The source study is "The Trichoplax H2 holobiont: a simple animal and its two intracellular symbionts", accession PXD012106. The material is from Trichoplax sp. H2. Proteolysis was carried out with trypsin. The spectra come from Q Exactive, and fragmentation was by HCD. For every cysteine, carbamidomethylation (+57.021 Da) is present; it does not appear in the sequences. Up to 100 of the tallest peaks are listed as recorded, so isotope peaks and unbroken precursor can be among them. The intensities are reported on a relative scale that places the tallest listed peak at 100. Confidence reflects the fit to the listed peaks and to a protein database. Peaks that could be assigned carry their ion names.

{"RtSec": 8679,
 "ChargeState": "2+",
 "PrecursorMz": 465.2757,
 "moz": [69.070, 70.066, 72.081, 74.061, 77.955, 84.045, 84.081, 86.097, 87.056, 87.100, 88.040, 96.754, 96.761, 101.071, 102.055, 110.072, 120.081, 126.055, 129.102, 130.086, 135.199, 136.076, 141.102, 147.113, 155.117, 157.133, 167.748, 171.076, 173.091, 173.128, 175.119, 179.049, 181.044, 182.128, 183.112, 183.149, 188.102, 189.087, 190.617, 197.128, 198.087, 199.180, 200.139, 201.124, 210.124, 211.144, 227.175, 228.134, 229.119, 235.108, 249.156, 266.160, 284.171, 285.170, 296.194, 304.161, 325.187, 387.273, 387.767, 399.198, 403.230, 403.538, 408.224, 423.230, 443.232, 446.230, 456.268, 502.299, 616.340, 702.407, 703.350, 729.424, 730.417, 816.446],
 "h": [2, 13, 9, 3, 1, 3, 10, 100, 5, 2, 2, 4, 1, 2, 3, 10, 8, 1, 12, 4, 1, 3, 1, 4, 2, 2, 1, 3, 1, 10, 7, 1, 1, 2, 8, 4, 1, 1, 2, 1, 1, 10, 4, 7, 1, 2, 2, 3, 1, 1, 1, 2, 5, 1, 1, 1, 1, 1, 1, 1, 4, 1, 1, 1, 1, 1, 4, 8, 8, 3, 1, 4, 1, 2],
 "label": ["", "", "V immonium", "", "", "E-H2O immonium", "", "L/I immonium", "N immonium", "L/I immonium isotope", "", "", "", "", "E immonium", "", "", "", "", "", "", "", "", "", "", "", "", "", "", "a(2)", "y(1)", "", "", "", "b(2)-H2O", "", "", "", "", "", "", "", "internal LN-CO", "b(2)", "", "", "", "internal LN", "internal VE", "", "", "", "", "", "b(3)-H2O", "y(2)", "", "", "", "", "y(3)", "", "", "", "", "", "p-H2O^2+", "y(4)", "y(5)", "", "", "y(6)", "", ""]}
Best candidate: LSLNVVER - 0.99
Modifications: none | Calculated mass: 928.5342 Da | Mass error: +2.9 ppm | Matched intensity: 57% | Cleavages seen: 6 of 7 | Measured neutral mass: 928.537 Da | Order taken from the database: L1-S2